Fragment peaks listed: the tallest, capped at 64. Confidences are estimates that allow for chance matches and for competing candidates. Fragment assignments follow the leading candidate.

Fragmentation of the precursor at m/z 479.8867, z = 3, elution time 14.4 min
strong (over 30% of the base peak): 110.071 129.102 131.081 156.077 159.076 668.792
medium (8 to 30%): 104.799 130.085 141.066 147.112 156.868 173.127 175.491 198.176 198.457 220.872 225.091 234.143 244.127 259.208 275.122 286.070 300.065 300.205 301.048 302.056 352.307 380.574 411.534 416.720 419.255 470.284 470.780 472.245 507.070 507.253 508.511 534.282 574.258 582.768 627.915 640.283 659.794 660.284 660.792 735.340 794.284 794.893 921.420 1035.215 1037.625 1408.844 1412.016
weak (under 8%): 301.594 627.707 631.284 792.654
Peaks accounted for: 147.11: y1 +K, 234.14: y2 +S, 419.26: y4 +GK, 534.28: y5 +D, 735.34: y7 +SN, 921.42: y9 +GE, 582.77: y11^2 +DK, 640.28: y12^2 +D, 668.79: y13^2 +G, 159.08: b2 +TG, 129.10: y1-H2O, 130.09: y1-NH3, 574.26: y11-NH3^2, 631.28: y12-H2O^2, 659.79: y13-H2O^2, 660.28: y13-NH3^2, 141.07: b2-H2O, 131.08: a2, 660.79: y13-NH3^2 iso1
Suggested sequence: TGDDKGESNDGKSK (prob. 0.99)
PTMs: none
Formula: C55H92N18O27
Precursor error: +0.2 ppm
Backbone bonds with an ion: 9 of 13
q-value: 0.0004
Source protein: Tyrosine-protein phosphatase non-receptor type 11 (PTPN11, Q06124)
Residues: 153-166
Taxon: Homo sapiens
Stretches of unproven order: D4-K5, G6-E7, S8-N9, G11-K12

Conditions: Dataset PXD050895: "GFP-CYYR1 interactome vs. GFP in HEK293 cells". The sample was sourced from Homo sapiens. The study asks which proteins interact with the previously uncharacterised protein CYYR1. HEK293 cells were transfected with GFP-CYYR1 or GFP alone, and lysates were purified on GFP-Trap resin and compared by label-free quantitative proteomics, with five biological replicates per condition. The protease here was trypsin. Instrument: Q Exactive HF-X (fragmentation by HCD).